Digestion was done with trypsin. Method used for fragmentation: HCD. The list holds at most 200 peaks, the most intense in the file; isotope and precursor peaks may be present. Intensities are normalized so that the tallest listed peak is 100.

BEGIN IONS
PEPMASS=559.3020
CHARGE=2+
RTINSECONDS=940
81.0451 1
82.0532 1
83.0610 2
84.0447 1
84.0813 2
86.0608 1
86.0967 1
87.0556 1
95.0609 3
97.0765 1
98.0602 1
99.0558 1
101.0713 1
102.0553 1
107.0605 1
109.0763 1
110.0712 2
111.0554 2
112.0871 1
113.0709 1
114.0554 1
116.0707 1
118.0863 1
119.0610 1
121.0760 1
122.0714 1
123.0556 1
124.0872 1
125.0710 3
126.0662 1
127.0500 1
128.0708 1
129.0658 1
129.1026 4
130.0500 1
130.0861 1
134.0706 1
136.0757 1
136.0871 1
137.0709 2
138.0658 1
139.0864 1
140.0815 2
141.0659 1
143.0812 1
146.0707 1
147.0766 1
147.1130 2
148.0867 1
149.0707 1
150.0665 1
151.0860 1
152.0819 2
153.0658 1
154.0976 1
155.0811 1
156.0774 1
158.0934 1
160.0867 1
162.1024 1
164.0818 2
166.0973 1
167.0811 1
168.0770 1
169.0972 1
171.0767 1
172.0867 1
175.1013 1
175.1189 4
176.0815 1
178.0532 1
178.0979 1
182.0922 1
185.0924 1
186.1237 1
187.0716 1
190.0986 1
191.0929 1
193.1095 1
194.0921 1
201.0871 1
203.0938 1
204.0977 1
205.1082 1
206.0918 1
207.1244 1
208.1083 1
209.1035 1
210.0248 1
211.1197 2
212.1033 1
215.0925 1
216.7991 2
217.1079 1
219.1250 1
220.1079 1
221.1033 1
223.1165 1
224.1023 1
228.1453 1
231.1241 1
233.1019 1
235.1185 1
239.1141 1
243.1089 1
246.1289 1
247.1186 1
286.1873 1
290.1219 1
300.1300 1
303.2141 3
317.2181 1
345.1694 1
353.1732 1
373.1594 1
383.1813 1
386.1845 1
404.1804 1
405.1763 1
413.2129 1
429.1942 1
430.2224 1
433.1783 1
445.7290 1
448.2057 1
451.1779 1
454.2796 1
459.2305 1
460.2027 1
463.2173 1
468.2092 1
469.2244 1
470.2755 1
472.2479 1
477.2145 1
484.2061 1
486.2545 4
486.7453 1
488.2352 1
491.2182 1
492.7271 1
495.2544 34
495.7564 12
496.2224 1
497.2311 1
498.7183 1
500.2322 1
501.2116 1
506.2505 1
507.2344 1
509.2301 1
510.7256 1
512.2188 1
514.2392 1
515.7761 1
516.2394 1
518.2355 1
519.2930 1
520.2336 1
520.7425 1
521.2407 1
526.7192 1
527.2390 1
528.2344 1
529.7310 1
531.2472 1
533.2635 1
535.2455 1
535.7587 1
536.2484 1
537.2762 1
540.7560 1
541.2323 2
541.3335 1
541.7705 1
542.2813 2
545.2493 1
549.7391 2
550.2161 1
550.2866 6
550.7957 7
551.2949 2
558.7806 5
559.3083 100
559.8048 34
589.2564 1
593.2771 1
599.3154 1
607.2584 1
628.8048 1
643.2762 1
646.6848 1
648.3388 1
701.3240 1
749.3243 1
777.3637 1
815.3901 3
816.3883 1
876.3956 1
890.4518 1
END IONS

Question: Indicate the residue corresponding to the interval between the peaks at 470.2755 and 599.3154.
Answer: Observed 129.0399, residue mass 129.0426, matched to glutamate (E).

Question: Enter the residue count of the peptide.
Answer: 9 residues in total.

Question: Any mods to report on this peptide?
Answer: None.

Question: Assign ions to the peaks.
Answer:
84.0447  imm(E-18)
84.0813  imm(K-17)
86.0967  imm(L/I)
102.0553  imm(E)
112.0871  imm(R-17)
129.1026  y1-18
130.0861  y1-17
147.1130  y1
211.1197  b2-17
228.1453  b2
286.1873  y2-17
303.2141  y2
445.7290  y7^2
470.2755  b4
486.2545  b8^2
519.2930  y4
550.2866  prec-18^2
550.7957  prec-17^2
551.2949  prec-17^2+i
599.3154  b5
648.3388  y5
777.3637  y6
815.3901  b7
816.3883  b7+i
890.4518  y7

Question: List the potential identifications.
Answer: ARLEETDRK (very high, 99%)

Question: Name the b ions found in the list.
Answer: b2, b4, b5, b7 and b8.

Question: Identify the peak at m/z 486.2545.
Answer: m/z 486.2545: b8^2, the first 8 residues (ARLEETDR), charge 2+.

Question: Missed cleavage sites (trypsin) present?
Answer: missed=2; after R2 and R8.